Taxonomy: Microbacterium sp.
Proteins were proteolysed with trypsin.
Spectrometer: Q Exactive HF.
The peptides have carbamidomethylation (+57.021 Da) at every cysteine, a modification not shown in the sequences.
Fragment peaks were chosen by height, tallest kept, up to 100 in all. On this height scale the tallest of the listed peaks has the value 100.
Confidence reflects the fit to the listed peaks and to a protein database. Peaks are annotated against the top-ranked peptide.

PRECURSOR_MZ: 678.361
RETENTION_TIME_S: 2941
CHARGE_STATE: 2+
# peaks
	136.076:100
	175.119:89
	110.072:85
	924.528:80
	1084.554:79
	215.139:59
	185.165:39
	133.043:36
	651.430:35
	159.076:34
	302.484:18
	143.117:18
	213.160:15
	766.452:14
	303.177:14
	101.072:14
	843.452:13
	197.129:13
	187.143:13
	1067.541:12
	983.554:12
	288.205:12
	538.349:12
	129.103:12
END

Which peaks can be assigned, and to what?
[(110.07, "imm H"), (133.04, "imm C(cam)"), (159.08, "b2"), (175.12, "y1"), (288.21, "y2"), (538.35, "y4"), (651.43, "y5"), (766.45, "y6"), (924.53, "y8"), (1067.54, "y9-NH3"), (1084.55, "y9")]

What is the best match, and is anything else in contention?
TGICGTDLHILR
Probability: 0.99

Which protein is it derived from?
L-threonine 3-dehydrogenase (F6W70_09925, A0AAD3X5K5, Microbacterium maritypicum), residues 35 to 46 (shared; other genes: 2).

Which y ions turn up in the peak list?
y1, y2, y4, y5, y6, y8 and y9.

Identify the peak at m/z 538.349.
Peak m/z 538.349 -> y4: the last 4 residues (HILR), charge 1+.